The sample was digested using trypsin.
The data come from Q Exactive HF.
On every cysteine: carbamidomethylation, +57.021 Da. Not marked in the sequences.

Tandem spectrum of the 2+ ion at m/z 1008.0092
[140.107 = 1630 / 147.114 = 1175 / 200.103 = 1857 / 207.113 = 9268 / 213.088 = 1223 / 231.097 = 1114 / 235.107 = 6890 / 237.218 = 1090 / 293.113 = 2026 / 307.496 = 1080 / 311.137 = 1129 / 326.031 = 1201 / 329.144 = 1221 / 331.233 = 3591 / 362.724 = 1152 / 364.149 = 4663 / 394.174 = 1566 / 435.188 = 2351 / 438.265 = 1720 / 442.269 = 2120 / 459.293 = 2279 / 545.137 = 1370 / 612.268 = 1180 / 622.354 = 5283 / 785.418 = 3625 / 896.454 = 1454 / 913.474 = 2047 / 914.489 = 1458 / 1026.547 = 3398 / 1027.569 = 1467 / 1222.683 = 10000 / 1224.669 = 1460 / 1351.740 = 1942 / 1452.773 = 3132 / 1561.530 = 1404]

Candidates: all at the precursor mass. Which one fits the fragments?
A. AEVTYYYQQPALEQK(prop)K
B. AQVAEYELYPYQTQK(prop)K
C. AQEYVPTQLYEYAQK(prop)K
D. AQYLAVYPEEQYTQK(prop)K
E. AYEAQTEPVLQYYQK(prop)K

Best fit: E
For the b and y ions, the match counts are 3 for A, 5 for B, 5 for C, 4 for D and 13 for E.

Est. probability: 0.90
Annotated peaks: 147.114 [y1], 200.103 [int(AQ)], 207.113 [a2], 213.088 [int(TE-H2O)], 231.097 [int(TE)], 235.107 [b2], 293.113 [int(YE)], 311.137 [int(EAQ-H2O)], 329.144 [int(EAQ)], 331.233 [y2], 364.149 [b3], 435.188 [b4], 442.269 [y3-NH3], 459.293 [y3], 622.354 [y4], 785.418 [y5], 896.454 [y6-NH3], 913.474 [y6], 1026.547 [y7], 1222.683 [y9], 1351.740 [y10], 1452.773 [y11]